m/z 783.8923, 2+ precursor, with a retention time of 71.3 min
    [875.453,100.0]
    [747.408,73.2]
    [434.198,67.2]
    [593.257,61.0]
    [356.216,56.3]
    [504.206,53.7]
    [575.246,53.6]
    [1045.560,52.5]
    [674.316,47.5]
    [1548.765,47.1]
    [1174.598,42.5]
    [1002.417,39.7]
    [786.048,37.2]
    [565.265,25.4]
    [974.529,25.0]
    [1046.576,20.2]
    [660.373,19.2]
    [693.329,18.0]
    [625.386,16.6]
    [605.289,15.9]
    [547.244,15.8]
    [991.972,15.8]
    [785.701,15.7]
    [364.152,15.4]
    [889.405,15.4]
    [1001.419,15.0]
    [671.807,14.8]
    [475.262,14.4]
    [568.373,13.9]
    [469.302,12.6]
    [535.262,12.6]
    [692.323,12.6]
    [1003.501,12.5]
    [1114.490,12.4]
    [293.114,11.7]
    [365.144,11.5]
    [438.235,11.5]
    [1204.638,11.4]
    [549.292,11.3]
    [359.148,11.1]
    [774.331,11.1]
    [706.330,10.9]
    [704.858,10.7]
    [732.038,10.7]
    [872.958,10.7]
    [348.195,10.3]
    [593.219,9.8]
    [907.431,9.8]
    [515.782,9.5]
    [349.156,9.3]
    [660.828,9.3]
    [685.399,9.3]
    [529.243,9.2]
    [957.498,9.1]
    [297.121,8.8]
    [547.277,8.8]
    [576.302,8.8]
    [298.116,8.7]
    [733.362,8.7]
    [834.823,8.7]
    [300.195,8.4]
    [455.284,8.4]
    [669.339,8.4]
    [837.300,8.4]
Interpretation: SAAYEAVQSLIDSGR (high, 99%)
Modified residues: none
Formula: C66H107N19O25
Calculated mass: 1565.7686 Da
Explained intensity: 54%
Backbone bonds with an ion: 10 of 14
Protein: Transcriptional regulator, LacI family (SAMN05444388_101541, A0A1M6QQ19)
Protein positions: 170-184
Neutral mass: 1565.770 Da
Order not shown by the fragments: S1-A2, D12-R15
Explained peaks:
- 293.114: internal YE
- 364.152: internal AYE
- 434.198: y_4+
- 438.235: y_8++
- 504.206: b_5-H2O+
- 547.277: y_5+
- 565.265: a_6+
- 575.246: b_6-H2O+
- 593.257: b_6+
- 660.373: y_6+
- 660.828: y_12-NH3++
- 669.339: y_12++
- 674.316: b_7-H2O+
- 692.323: b_7+
- 704.858: y_13++
- 747.408: y_7+
- 875.453: y_8+
- 889.405: b_9-H2O+
- 907.431: b_9+
- 957.498: y_9-NH3+
- 974.529: y_9+
- 1045.560: y_10+
- 1174.598: y_11+

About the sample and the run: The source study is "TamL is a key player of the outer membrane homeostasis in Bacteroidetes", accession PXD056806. The sample is from Flavobacterium johnsoniae. Conditions of this sample: medium: CYE medium. enzyme=trypsin. The instrument in this experiment was timsTOF Pro.